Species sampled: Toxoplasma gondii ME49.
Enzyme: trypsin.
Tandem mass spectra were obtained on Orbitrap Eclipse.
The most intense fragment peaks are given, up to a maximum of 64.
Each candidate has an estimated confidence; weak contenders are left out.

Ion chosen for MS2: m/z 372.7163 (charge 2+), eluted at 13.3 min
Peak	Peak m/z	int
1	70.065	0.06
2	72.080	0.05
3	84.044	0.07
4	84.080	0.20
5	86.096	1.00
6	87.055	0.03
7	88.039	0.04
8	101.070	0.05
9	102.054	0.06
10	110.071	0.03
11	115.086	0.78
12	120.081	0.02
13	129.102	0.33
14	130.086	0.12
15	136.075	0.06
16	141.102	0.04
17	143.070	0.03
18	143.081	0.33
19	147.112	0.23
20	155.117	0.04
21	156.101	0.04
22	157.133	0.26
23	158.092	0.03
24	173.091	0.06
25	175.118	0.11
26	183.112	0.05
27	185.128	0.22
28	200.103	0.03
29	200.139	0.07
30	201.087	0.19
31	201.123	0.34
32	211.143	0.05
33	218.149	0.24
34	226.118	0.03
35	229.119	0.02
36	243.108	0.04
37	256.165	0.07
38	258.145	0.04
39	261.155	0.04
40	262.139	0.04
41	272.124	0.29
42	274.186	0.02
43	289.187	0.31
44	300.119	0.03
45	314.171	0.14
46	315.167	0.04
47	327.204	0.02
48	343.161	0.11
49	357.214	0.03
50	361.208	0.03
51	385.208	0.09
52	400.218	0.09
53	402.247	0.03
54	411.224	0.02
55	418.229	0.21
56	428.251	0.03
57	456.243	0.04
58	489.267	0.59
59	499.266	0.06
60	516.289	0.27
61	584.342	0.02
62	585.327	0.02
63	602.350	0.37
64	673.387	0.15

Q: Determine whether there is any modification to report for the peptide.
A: The answer is no.

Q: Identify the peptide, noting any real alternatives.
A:
1. AALAEAAK, confident, 99%

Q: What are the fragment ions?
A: imm E-H2O 84.044, imm K-NH3 84.080, imm L/I 86.096, imm E 102.054, a2 115.086, y1-H2O 129.102, y1-NH3 130.086, b2 143.081, y1 147.112, internal AL-CO 157.133, internal AE-CO 173.091, internal AL 185.128, y2-H2O 200.139, internal AE 201.087, y2-NH3 201.123, y2 218.149, b3 256.165, internal AEA 272.124, y3 289.187, internal LAE 314.171, b4 327.204, internal AEAA 343.161, internal ALAE 385.208, y4-H2O 400.218, y4 418.229, a5 428.251, b5 456.243, y5 489.267, y6-H2O 584.342, y6-NH3 585.327, y6 602.350, y7 673.387

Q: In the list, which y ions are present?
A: y1, y2, y3, y4, y5, y6 and y7.

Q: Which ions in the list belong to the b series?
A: b2, b3, b4 and b5.